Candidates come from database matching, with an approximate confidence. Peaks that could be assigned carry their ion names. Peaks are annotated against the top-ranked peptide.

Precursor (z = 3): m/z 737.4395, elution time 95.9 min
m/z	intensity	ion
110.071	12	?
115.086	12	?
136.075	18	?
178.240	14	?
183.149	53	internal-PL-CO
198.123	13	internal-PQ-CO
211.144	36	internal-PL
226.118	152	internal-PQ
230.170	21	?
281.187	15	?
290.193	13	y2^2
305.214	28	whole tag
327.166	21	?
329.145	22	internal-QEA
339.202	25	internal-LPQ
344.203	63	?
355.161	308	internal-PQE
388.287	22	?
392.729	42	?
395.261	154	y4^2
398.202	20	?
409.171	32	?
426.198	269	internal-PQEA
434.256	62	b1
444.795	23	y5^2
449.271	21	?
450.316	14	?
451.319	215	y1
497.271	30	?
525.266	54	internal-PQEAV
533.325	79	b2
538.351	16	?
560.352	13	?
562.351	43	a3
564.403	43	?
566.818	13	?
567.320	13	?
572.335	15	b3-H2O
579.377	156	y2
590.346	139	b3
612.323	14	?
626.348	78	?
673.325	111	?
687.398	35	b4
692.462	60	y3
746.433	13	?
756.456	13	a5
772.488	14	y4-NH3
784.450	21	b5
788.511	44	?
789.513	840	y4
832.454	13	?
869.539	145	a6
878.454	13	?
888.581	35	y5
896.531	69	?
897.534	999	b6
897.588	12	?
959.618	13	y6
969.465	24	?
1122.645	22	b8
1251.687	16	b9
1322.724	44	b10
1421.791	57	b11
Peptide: [TMTpro]-EVGPPLPQEAVPLQK[TMTpro]
Match probability: 0.99
Modified residues: a TMTpro tag on the N-terminus and a TMTpro tag on K15; Intensity explained: 83%; Cleavages seen: 13 of 14; Source protein: Extracellular matrix protein 1 (ECM1, Q16610); Residues: 101-115; Species: Homo sapiens

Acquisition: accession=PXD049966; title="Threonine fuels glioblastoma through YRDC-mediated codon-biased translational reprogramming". In terms of species, the sample is from Homo sapiens. Conditions of this sample: strain: GSC456; material: glioblastoma stem cells; health: glioblastoma; fraction: 04. The enzyme used for digestion was trypsin. The measurements used Orbitrap Fusion Lumos as the mass spectrometer and HCD for fragmentation.